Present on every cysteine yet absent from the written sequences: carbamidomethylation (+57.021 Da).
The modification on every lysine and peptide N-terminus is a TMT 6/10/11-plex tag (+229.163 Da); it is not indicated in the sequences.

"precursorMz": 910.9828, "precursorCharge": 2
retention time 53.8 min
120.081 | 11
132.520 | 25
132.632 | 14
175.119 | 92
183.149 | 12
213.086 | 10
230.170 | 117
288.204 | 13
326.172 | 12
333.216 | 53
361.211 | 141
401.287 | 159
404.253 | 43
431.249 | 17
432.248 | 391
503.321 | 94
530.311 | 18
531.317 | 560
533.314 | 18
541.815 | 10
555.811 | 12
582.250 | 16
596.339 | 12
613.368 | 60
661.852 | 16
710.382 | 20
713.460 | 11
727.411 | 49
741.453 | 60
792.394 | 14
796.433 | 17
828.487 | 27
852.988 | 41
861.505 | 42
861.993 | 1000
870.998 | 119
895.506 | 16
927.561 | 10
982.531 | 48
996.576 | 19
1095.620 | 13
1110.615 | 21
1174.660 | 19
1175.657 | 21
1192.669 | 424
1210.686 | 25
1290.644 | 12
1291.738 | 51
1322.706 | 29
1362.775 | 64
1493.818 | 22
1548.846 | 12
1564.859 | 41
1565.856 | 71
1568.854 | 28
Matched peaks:
y_1: 175.119
int(PD): 213.086
cleaved tag: 230.170
y_2: 288.204
int(PDL): 326.172
a_1: 333.216
b_1: 361.211
y_3: 401.287
a_2: 404.253
b_2: 432.248
a_3: 503.321
b_3: 531.317
y_5-NH3: 596.339
y_5: 613.368
y_6-NH3: 710.382
a_5: 713.460
y_6: 727.411
b_5: 741.453
y_7-H3PO4: 796.433
b_6: 828.487
precursor-H3PO4(2+): 861.993
y_8-H3PO4: 895.506
b_7: 927.561
y_9-H3PO4: 982.531
b_8-H3PO4: 996.576
y_10-H3PO4: 1095.620
b_9-H3PO4: 1110.615
y_11-H3PO4: 1192.669
y_11: 1290.644
y_12-H3PO4: 1291.738
b_11-H3PO4: 1322.706
y_13-H3PO4: 1362.775
Best match: MAVPISVS[Phospho]NPDLLR (confidence 0.99)
Mods: phosphorylation on S8
Chemical formula: C74[13C]4H135N19[15N]O25PS
Calculated monoisotopic mass: 1819.9470 Da
Error: +2.2 ppm
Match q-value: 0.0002
From protein: Acetyl-CoA carboxylase 2 (Acacb, E9Q4Z2)
Position in protein: 1325-1338
Taxon: Mus musculus
Measured neutral mass: 1819.951 Da
Stretches of unproven order: P4-I5, P10-D11

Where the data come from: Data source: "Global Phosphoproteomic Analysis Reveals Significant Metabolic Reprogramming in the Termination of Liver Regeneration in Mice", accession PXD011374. The sample derives from Mus musculus. Sample details: material: liver; extract: phosphopeptides (IMAC enrichment). Digestion enzyme: trypsin. Spectra were recorded on Q Exactive Plus using HCD fragmentation.